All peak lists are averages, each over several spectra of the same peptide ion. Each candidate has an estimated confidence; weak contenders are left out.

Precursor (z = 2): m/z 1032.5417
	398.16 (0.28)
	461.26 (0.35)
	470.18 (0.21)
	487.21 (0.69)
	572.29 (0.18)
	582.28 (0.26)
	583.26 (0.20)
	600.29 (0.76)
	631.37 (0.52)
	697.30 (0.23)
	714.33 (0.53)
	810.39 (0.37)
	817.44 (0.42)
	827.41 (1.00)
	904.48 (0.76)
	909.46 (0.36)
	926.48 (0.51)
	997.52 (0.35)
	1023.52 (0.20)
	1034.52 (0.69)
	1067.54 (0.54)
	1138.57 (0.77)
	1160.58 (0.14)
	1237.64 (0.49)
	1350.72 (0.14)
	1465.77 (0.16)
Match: NATEAINLVAYSWGLSNLK
Assignment confidence: 0.99
Chemical formula: C93H146N24O29 | Calculated monoisotopic mass: 2063.0688 Da | Bond coverage: 10 of 18 | Residues the ladder does not order: N1-A5, G14-L15, S16-K19
Identified fragments:
	398.16 (0.28) (b4-H2O)
	461.26 (0.35) (y4)
	470.18 (0.21) (b5-NH3)
	487.21 (0.69) (b5)
	572.29 (0.18) (a6)
	582.28 (0.26) (b6-H2O)
	583.26 (0.20) (b6-NH3)
	600.29 (0.76) (b6)
	631.37 (0.52) (y6)
	697.30 (0.23) (b7-NH3)
	714.33 (0.53) (b7)
	810.39 (0.37) (b8-NH3)
	817.44 (0.42) (y7)
	827.41 (1.00) (b8)
	904.48 (0.76) (y8)
	909.46 (0.36) (b9-NH3)
	926.48 (0.51) (b9)
	997.52 (0.35) (b10)
	1023.52 (0.20) (p-H2O(2+))
	1034.52 (0.69) (n/a)
	1067.54 (0.54) (y9)
	1138.57 (0.77) (y10)
	1160.58 (0.14) (b11)
	1237.64 (0.49) (y11)
	1350.72 (0.14) (y12)
	1465.77 (0.16) (n/a)

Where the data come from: Sample: Zea mays. MS2 fragmentation method: CID.